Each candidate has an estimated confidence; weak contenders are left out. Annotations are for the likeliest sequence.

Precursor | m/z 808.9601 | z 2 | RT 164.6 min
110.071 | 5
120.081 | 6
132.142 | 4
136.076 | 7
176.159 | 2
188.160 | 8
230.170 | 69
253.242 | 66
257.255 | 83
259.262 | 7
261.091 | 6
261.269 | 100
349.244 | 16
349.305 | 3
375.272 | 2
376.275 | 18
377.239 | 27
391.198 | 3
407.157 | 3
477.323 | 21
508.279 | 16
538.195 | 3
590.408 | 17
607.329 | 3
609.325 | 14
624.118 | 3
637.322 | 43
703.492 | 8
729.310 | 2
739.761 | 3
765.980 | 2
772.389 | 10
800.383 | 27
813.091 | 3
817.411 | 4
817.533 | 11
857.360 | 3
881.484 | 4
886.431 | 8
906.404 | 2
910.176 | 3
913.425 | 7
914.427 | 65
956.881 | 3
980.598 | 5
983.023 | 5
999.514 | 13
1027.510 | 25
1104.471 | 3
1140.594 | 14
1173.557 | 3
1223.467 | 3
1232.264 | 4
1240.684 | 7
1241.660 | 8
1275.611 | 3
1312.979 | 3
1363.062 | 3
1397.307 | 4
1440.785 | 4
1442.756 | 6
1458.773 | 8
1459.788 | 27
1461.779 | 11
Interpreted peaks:
y1 +K[TMT6plex]	376.275
y2 +T	477.323
y3 +L	590.408
y4 +I	703.492
y5 +N	817.533
y6 +Y	980.598
y8 +ME	1240.684
b1 +[TMT6plex]-F	377.239
b2 +M	508.279
b3 +E	637.322
b4 +Y	800.383
b5 +N	914.427
b6 +I	1027.510
b7 +L	1140.594
a1	349.244
a3	609.325
a4	772.389
a5	886.431
a6	999.514
internal-ME	261.091
internal-YNI	391.198
internal-EYN	407.157
internal-MEYN	538.195
immonium F	120.081
immonium Y	136.076
cleaved tag	230.170
Proposed sequence: [TMT6plex]-FMEYNILTK[TMT6plex]
Confidence: secure
Other possibilities: n/a
PTMs: a TMT 6/10/11-plex tag on the N-terminus and a TMT 6/10/11-plex tag on K9; Theoretical neutral mass: 1615.9049 Da; Error: +0.4 ppm; Matched intensity: 52%; Bond coverage: 8 of 8; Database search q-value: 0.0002; Protein: Prefoldin subunit 3 (MGAL_10B048039, A0A8B6GC26); Protein positions: 59-67; Measured neutral mass: 1615.906 Da; Stretches of unproven order: none

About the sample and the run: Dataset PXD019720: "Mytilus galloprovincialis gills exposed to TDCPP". Biological source: Mytilus galloprovincialis. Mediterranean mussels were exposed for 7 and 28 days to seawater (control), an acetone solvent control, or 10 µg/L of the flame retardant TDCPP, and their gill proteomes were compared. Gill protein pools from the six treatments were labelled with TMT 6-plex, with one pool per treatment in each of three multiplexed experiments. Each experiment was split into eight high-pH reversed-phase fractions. Sample details: run type: fraction series; material: gills; mixed conditions: control, solvent control (acetone) and TDCPP 10 µg/L at 7 and 28 days; extract: high pH reversed-phase peptide fraction; fraction: fraction 7. The digest was prepared with trypsin. MS used: LTQ Orbitrap Elite.